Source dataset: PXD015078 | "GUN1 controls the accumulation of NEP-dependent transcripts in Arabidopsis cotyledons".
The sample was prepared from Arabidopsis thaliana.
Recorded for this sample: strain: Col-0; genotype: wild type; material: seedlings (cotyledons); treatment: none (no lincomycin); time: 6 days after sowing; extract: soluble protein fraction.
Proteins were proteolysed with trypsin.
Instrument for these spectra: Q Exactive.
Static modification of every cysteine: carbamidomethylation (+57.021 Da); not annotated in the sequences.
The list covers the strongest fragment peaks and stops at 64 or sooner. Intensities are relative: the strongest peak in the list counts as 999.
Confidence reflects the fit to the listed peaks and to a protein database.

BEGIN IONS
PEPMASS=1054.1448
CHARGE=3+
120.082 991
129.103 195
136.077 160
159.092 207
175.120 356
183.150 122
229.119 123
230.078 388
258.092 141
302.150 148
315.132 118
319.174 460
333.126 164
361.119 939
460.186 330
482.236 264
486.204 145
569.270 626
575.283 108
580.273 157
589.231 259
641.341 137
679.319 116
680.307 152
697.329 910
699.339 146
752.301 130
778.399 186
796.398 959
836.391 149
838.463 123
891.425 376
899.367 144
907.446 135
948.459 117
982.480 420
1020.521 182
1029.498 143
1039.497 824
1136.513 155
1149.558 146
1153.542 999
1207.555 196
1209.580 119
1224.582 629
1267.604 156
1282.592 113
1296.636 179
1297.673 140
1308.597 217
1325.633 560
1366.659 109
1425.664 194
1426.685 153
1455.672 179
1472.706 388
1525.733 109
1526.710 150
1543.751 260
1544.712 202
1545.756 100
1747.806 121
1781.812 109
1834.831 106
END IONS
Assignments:
120.082  F immonium
136.077  Y immonium
159.092  W immonium
175.120  y1
229.119  int(VE)
230.078  b2
302.150  y3-NH3
315.132  int(GEQ)
319.174  y3
333.126  a3
361.119  b3
460.186  b4
482.236  y4
569.270  y5
589.231  b5
679.319  y6-H2O
680.307  y6-NH3
697.329  y6
752.301  b6
796.398  y7
899.367  b7
982.480  y8
1029.498  y19-H2O²⁺
1039.497  y9
1136.513  y10-NH3
1153.542  y10
1207.555  y11-NH3
1224.582  y11
1308.597  y12-NH3
1325.633  y12
1455.672  y13-NH3
1472.706  y13
1525.733  y14-H2O
1526.710  y14-NH3
1543.751  y14
1747.806  y16
Candidate: NDMVEYFGEQLSGFAFTANGWVQSYGSR
ID confidence: 99%
Mods: none; Formula: C142H198N36O45S; Precursor error: +2.9 ppm; Matched intensity: 76%; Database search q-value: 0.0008; Order not shown by the fragments: N1-D2, G8-S12, G13-F14, G26-S27